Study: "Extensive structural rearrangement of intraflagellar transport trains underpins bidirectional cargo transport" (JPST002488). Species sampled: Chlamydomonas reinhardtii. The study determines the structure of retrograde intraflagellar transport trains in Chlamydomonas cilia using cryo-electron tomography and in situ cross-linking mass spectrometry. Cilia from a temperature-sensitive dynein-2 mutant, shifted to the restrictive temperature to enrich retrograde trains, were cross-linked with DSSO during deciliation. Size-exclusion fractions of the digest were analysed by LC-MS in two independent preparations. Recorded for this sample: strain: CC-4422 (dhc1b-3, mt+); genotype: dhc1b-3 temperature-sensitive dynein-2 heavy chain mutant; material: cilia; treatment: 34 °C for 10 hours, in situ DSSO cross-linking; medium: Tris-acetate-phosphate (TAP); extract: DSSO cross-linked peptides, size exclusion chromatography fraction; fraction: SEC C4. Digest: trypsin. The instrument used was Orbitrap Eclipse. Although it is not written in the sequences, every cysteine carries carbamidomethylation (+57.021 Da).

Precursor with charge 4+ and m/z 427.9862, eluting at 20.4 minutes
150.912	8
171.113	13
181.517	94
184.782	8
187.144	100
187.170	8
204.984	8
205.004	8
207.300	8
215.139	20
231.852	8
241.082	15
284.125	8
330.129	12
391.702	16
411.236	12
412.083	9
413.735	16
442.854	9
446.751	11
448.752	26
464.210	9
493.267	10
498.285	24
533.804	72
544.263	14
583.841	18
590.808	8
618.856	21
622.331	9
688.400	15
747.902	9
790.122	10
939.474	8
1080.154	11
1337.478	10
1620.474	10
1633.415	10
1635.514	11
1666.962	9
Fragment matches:
internal-AV: 171.113
a2: 187.144
b2: 215.139
internal-EEA: 330.129
y8++: 448.752
y9++: 498.285
y10++: 533.804
b5: 544.263
y12++: 618.856
y6: 688.400
y14++: 747.902
Match: TLEEAVAVAHKDQVAK
Probability: 90%
Modified residues: none | Formula: C74H125N21O25 | Precursor error: +0.1 ppm | Cleavages seen: 7 of 15 | From protein: Uncharacterized protein (CHLRE_16g688450v5, A0A2K3CU42) | Residues: 103-118 | Observed mass: 1707.916 Da